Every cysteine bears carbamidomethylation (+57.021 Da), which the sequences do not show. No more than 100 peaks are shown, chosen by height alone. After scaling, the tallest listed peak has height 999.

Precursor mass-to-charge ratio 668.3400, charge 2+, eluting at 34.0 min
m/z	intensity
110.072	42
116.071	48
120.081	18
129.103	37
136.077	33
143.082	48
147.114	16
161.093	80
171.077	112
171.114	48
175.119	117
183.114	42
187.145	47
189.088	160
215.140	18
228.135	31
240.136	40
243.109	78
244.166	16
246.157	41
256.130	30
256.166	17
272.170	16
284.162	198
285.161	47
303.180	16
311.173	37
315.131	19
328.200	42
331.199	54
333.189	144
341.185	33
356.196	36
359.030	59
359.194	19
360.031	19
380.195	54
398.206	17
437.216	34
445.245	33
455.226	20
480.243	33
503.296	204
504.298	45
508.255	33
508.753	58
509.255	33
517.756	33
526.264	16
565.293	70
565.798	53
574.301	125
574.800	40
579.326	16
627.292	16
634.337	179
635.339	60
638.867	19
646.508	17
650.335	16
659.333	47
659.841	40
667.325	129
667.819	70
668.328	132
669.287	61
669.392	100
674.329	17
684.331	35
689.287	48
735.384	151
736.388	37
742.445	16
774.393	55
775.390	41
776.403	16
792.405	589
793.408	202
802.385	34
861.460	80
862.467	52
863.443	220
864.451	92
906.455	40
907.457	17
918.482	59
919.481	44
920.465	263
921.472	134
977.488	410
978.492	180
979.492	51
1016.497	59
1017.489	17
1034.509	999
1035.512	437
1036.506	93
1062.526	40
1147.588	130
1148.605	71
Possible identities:
* STLGGGAGTMGLSAR [0.99]
Mods: none | Calculated monoisotopic mass: 1334.6612 Da | Intensity explained: 76% | Measured neutral mass: 1334.665 Da | Residues whose order the peaks leave open: S1-T2, G11-L12
Fragment ions:
161.09 → a2
171.08 → b2-H2O
171.11 → internal-LG
175.12 → y1
187.15 → internal-TL-CO
189.09 → b2
215.14 → internal-TL
228.14 → internal-LGG
243.11 → internal-GGGA
246.16 → y2
284.16 → b3-H2O
331.20 → a4
333.19 → y3
341.19 → b4-H2O
359.19 → b4
398.21 → b5-H2O
455.23 → b6-H2O
480.24 → y11-H2O++
503.30 → y5
504.30 → y5 isotope
508.75 → y12-H2O++
509.26 → y12-H2O++ isotope
517.76 → y12++
526.26 → b7-H2O
565.29 → y13-H2O++
565.80 → y13-H2O++ isotope
574.30 → y13++
574.80 → y13++ isotope
634.34 → y6
635.34 → y6 isotope
659.33 → prec-H2O++
684.33 → b9-H2O
735.38 → y7
736.39 → y7 isotope
774.39 → y8-H2O
775.39 → y8-H2O isotope
792.41 → y8
793.41 → y8 isotope
863.44 → y9
864.45 → y9 isotope
920.47 → y10
921.47 → y10 isotope
977.49 → y11
978.49 → y11 isotope
979.49 → y11 2nd isotope
1016.50 → y12-H2O
1034.51 → y12
1035.51 → y12 isotope
1036.51 → y12 2nd isotope
1147.59 → y13

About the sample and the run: The sample was obtained from Homo sapiens. The method of fragmentation was HCD.